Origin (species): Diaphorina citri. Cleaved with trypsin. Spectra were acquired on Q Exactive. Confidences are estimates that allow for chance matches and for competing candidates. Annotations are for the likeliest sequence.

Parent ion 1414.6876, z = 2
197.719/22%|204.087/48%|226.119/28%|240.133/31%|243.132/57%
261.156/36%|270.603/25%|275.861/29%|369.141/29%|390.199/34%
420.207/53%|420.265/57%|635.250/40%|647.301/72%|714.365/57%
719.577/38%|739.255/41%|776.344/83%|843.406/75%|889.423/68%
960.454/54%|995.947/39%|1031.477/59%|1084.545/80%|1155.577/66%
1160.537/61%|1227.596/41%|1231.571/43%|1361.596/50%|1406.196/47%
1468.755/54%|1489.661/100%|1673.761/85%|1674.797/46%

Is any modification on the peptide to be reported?
Negative.

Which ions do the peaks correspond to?
y2 +NK: 261.16
y3 +E: 390.20
y5 +QE: 647.30
y6 +E: 776.34
y7 +L: 889.42
y8 +A: 960.45
y10 +EA: 1160.54
y11 +A: 1231.57
y13 +EE: 1489.66
y15 +AL: 1673.76
b2 +LE: 243.13
b6: 714.37
b7 +E: 843.41
b9 +LQ: 1084.55
b10 +A: 1155.58
b13 +ALE: 1468.76
precursor-NH3^2+: 1406.20

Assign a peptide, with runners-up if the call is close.
LEVEKDELQAALEEAEAALEQEENK, probability 0.99

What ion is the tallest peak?
For m/z 1489.661, the assignment is y13: the last 13 residues (EEAEAALEQEENK), charge 1+.

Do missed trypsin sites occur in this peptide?
Missed cleavage count: 1; located after K5.

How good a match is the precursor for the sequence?
Computed m/z 1414.6878, giving -0.2 ppm error.